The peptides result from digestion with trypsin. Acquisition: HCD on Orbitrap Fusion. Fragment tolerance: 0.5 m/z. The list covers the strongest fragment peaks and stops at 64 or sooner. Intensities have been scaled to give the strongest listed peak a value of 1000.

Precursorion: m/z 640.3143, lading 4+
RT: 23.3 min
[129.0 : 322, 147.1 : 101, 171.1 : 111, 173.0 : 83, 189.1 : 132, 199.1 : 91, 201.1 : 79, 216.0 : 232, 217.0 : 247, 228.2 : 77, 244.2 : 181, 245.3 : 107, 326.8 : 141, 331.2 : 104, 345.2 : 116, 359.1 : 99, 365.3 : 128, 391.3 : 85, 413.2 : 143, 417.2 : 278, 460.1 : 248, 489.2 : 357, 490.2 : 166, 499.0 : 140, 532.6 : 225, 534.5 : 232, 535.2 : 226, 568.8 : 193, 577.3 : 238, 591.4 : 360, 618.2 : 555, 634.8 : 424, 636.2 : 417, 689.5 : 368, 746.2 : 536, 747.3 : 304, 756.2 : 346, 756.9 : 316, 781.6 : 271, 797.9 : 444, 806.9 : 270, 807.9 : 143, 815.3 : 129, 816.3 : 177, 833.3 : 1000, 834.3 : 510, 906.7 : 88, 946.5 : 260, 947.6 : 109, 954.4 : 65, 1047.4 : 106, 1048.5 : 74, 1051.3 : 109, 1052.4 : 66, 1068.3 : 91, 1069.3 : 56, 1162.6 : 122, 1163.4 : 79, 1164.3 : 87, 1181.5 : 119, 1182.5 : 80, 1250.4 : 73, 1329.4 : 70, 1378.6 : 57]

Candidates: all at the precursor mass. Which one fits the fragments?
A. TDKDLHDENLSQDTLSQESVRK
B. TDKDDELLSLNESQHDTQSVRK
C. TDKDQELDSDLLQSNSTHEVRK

Candidate A: TDKDLHDENLSQDTLSQESVRK.

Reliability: 0.99
Ion assignments: y1+ at 147.1, y4+ at 489.2, y5+ at 618.2, y6+ at 746.2, y7+ at 833.3, y7++ at 417.2, y8+ at 946.5, y9+ at 1047.4, y10+ at 1162.6, y12++ at 689.5, y20+++ at 781.6, b2+ at 217.0, b3+ at 345.2, b3++ at 173.0, b4+ at 460.1, b7++ at 413.2, b8+ at 954.4, b9+ at 1068.3, b10+ at 1181.5, b10++ at 591.4, b11++ at 634.8, b13++ at 756.2, b14++ at 806.9, b16++ at 906.7, y1-H2O+ at 129.0, y7-H2O+ at 815.3, y7-NH3+ at 816.3, b9-NH3+ at 1051.3, b11-H2O+ at 1250.4, b12-H2O+ at 1378.6, b14-H2O++ at 797.9, y6+ 13C at 747.3, y7+ 13C at 834.3, y8+ 13C at 947.6, y9+ 13C at 1048.5, b9-NH3+ 13C at 1052.4, b9+ 13C at 1069.3, b10+ 13C at 1182.5